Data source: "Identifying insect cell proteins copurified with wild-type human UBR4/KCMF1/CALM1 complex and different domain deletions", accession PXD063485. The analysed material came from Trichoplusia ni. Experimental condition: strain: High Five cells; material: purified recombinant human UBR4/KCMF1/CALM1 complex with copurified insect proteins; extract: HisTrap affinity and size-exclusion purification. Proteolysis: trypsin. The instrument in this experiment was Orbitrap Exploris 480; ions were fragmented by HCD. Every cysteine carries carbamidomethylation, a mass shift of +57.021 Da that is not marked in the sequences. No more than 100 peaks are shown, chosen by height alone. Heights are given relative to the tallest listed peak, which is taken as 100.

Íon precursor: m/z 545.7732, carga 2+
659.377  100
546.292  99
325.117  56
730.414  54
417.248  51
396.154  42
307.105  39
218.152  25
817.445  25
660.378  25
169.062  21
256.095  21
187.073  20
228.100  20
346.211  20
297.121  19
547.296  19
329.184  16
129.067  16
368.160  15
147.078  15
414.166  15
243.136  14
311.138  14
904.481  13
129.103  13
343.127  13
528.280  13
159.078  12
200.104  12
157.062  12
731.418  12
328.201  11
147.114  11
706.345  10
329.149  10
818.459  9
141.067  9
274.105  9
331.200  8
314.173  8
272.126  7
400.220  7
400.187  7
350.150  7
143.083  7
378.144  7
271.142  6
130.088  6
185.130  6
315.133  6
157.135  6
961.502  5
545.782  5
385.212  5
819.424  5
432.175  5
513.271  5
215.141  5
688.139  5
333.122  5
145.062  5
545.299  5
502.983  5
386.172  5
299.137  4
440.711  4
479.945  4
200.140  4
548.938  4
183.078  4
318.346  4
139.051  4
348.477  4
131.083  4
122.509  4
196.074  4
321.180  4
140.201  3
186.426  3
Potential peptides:
1. EGSSAIEAQAK 0.99
PTMs: none
Calculated monoisotopic mass: 1089.5302 Da
Precursor error: +1.5 ppm
Explained intensity: 55%
Protein match: Eukaryotic translation initiation factor 4 gamma 3 isoform X1 (LOC113495640, A0A7E5VPR5)
Observed mass: 1089.532 Da
Labelled peaks:
| m/z | ion |
|---|---|
| 659.38 | y(6) |
| 730.41 | y(7) |
| 417.25 | y(4) |
| 218.15 | y(2) |
| 817.45 | y(8) |
| 660.38 | y(6) iso1 |
| 169.06 | b(2)-18 |
| 256.10 | b(3)-18 |
| 187.07 | b(2) |
| 346.21 | y(3) |
| 329.18 | y(3)-17 |
| 414.17 | b(5)-18 |
| 243.14 | internal IE |
| 311.14 | internal EAQ-18 |
| 904.48 | y(9) |
| 129.10 | y(1)-18 |
| 343.13 | b(4)-18 |
| 528.28 | y(5)-18 |
| 159.08 | a(2) |
| 200.10 | internal AQ |
| 731.42 | y(7) iso1 |
| 328.20 | y(3)-18 |
| 147.11 | y(1) |
| 329.15 | internal EAQ |
| 274.11 | b(3) |
| 314.17 | internal AIE |
| 400.22 | y(4)-17 |
| 400.19 | internal EAQA |
| 271.14 | internal AQA |
| 130.09 | y(1)-17 |
| 185.13 | internal AI |
| 157.14 | internal AI-28 |
| 961.50 | y(10) |
| 385.21 | internal AIEA |
| 432.18 | b(5) |
| 215.14 | internal IE-28 |
| 145.06 | internal GS |
| 200.14 | y(2)-18 |